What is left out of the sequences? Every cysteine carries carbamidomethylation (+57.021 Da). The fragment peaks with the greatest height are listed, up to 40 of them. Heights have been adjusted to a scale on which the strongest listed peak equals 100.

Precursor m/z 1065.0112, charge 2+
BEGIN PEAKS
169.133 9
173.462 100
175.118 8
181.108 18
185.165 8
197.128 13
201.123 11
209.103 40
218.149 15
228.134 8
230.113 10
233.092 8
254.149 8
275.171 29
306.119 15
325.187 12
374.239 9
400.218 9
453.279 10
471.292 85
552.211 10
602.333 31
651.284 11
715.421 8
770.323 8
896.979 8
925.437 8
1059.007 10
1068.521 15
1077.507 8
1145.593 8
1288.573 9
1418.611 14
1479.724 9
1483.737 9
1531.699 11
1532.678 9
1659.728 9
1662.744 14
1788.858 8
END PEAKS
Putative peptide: HADNNVDIQEFMIMPVGAK [almost certain, 99%]
Elemental formula: C92H145N25O29S2; Calculated mass: 2128.0081 Da; Explained intensity: 53%; Cleavages seen: 9 of 18; Neutral mass: 2128.008 Da; Residues whose order the peaks leave open: H1-A2, D3-N5, D7-M12, A18-K19
Fragment assignments: internal-PV-CO at 169.133, a2 at 181.108, internal-PV at 197.128, y2-NH3 at 201.123, b2 at 209.103, y2 at 218.149, internal-VGA at 228.134, internal-PVG at 254.149, y3 at 275.171, b3-H2O at 306.119, internal-PVGA at 325.187, y4 at 374.239, y5 at 471.292, b5 at 552.211, y6 at 602.333, b6 at 651.284, y7 at 715.421, y16-NH3 at 1788.858

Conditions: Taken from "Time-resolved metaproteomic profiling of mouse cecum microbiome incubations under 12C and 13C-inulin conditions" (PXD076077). The enzyme used for digestion was trypsin. Instrument used: Orbitrap Fusion. Fragmentation used: HCD.